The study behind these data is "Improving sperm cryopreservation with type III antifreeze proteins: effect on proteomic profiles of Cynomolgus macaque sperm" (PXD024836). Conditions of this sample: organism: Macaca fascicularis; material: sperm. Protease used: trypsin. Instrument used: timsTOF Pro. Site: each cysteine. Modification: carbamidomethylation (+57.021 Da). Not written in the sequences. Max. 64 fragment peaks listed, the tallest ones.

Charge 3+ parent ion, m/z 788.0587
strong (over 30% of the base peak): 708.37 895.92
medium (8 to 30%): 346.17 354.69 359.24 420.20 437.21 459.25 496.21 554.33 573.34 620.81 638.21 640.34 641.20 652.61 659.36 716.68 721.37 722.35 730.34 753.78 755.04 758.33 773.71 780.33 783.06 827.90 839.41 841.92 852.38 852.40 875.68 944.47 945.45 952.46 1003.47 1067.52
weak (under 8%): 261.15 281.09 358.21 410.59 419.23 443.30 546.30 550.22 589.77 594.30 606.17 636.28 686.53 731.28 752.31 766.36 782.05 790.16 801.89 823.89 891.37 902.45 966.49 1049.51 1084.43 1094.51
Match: TPFLLSGTSYK(succ)DLMPHDLAR
Confidence: doubtful, 35%
Other candidates: none close
Observed mass: 2361.154 Da
Peak labels: 346.17 (b3) | 354.69 (y6++) | 358.21 (int(PFL)) | 359.24 (y3) | 459.25 (b4) | 554.33 (b5-H2O) | 594.30 (y5-NH3) | 708.37 (y6) | 782.05 (precursor-H2O+++) | 823.89 (y13++) | 827.90 (b14++) | 839.41 (y7) | 852.40 (y14++) | 895.92 (y15++) | 952.46 (y16++) | 1049.51 (y9-H2O) | 1067.52 (b10) | 1094.51 (b19++)